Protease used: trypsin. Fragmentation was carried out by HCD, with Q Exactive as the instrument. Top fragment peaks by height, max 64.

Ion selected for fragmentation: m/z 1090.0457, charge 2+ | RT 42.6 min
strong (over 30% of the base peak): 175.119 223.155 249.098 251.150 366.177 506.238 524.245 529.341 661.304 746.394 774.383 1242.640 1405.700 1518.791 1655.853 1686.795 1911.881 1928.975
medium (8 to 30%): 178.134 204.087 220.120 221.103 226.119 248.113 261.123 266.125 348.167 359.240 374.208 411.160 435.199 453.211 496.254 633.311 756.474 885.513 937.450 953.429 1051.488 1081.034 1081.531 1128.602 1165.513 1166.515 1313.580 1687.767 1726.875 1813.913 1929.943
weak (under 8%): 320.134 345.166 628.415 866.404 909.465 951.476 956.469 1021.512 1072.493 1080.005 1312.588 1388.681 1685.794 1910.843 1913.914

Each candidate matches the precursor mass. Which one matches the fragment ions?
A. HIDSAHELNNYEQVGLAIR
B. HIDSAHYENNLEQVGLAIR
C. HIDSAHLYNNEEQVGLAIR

Option C: HIDSAHLYNNEEQVGLAIR. Matched b and y ions: 17 for A, 18 for B and 23 for C.

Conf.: confident
Ions assigned: 175.119 y1 | 359.240 y3 | 529.341 y5 | 628.415 y6 | 756.474 y7 | 885.513 y8 | 1128.602 y10 | 1242.640 y11 | 1405.700 y12 | 1518.791 y13 | 1655.853 y14 | 1726.875 y15 | 1813.913 y16 | 1928.975 y17 | 1021.512 y18++ | 251.150 b2 | 366.177 b3 | 453.211 b4 | 524.245 b5 | 661.304 b6 | 774.383 b7 | 937.450 b8 | 1051.488 b9 | 1388.681 y12-NH3 | 956.469 y17-NH3++ | 348.167 b3-H2O | 435.199 b4-H2O | 506.238 b5-H2O | 223.155 a2 | 633.311 a6 | 746.394 a7 | 1081.034 parent-H2O++ | 1081.531 parent-NH3++ | 411.160 int DSAH